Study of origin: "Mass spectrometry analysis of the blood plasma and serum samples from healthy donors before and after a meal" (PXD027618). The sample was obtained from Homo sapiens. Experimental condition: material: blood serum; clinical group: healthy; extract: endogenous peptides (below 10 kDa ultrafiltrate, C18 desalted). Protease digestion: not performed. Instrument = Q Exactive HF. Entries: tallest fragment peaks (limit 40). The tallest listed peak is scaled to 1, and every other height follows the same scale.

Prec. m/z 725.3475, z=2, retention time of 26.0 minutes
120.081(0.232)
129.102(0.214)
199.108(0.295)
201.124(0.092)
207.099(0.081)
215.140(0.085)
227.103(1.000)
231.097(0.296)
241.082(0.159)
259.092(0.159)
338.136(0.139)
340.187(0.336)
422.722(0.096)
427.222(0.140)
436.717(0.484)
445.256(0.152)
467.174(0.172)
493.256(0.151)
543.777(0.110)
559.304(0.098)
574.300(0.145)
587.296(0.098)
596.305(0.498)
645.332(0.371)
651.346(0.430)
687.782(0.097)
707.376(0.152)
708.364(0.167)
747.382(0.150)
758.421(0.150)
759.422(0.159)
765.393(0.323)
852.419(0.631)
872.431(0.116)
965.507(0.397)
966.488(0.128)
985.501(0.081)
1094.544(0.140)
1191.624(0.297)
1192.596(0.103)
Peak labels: 199.108 internal EP-CO; 201.124 internal LS; 207.099 y2; 215.140 internal IT; 227.103 internal EP; 231.097 a2; 241.082 b2-H2O; 259.092 b2; 338.136 b3-H2O; 340.187 internal PEL; 427.222 internal PELS; 445.256 internal PPHI; 467.174 b4-H2O; 587.296 y12-H2O(2+); 596.305 y12(2+); 651.346 y6; 708.364 y7; 747.382 y8-H2O; 765.393 y8; 852.419 y9; 965.507 y10; 1094.544 y11; 1191.624 y12
Shortlist:
1. EEPELSGGPPHITS (confidence 99%)
Calculated mass: 1448.6783 Da
Mass error: +1.5 ppm
Matched intensity: 68%
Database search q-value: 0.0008
Observed mass: 1448.680 Da
Order taken from the database: P9-I12, T13-S14